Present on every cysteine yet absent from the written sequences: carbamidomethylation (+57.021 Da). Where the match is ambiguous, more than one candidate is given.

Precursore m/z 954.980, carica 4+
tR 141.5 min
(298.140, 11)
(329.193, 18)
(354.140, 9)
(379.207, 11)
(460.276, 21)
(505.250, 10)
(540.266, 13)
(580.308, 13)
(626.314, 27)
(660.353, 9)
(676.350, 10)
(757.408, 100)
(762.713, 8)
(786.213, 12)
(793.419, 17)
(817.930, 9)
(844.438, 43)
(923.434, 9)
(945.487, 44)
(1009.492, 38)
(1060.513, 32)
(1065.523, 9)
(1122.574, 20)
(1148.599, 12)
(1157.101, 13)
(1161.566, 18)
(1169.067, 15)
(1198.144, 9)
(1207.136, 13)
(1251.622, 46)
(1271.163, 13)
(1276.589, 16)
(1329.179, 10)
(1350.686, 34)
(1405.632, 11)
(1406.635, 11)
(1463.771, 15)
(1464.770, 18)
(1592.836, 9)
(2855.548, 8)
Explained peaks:
* 460.276 = y_4
* 660.353 = y_6
* 757.408 = y_7
* 379.207 = y_7^2+
* 844.438 = y_8
* 945.487 = y_9
* 1060.513 = y_10
* 1161.566 = y_11
* 1276.589 = y_12
* 1405.632 = y_13
* 580.308 = b_5
* 793.419 = b_8
* 1009.492 = b_10
* 505.250 = b_10^2+
* 1122.574 = b_11
* 1251.622 = b_12
* 626.314 = b_12^2+
* 1350.686 = b_13
* 1463.771 = b_14
* 1157.101 = b_22^2+
* 1271.163 = b_24^2+
* 1148.599 = b_22-NH3^2+
* 298.140 = internal PAE
* 354.140 = internal SHE
* 540.266 = internal PAELE
* 1406.635 = y_13 iso1
* 1464.770 = b_14 iso1
Plausible peptides:
#1 ILSHEGGVTDIEVLQAALLHDTVEDTDTSPAELEAK (strong)
PTMs: none
Formula: C164H266N42O62
Calculated monoisotopic mass: 3815.8953 Da
Share of listed intensity explained: 82%
Cleavages seen: 17 of 35
Protein match: Guanosine-3',5'-bis(diphosphate) 3'-pyrophosphohydrolase MESH1 (HDDC3, A0A671U510)
Protein positions: 42-77
Taxon: Sparus aurata
Stretches of unproven order: I1-E5, G6-V8, T9-D10, Q15-T22, A31-E32, L33-K36

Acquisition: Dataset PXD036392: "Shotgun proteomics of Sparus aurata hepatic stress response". Sample origin: Sparus aurata. Experimental condition: material: liver; trial: overcrowding; time: 54 days. Proteins were cut into peptides with trypsin. Spectrometer: Q Exactive.